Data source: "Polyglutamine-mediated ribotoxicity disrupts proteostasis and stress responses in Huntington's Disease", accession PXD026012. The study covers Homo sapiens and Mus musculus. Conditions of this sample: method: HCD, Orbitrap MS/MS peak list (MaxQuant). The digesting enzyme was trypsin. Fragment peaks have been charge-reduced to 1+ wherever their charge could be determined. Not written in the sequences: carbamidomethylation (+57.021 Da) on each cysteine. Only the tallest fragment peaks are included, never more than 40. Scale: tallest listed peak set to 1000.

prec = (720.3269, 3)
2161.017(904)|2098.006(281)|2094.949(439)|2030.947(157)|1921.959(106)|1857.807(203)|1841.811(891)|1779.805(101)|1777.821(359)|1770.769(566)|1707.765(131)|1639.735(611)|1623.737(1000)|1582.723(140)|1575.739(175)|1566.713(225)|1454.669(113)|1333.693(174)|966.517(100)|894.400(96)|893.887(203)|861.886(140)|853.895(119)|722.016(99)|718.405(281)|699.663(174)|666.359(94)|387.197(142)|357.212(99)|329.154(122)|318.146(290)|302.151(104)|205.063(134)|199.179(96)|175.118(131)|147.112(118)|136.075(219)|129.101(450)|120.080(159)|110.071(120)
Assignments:
1639.735 → y16
893.887 → y17++
1857.807 → y18
1575.739 → y16-CH4SO
120.080 → imm F
387.197 → y3-CH4SO
861.886 → y17-CH4SO++
1582.723 → y15
175.118 → y1
1454.669 → y13
302.151 → b3
Shortlist:
* MGLAM(ox)GGAGGASFDRAIEM(ox)ER, 55%
* M(ox)GLAMGGAGGASFDRAIEM(ox)ER, 30%
* M(ox)GLAM(ox)GGAGGASFDRAIEMER, 5%
From protein: Heterogeneous nuclear ribonucleoprotein M (Hnrnpm, Q9D0E1) | Residues: 606-626 | Species: Mus musculus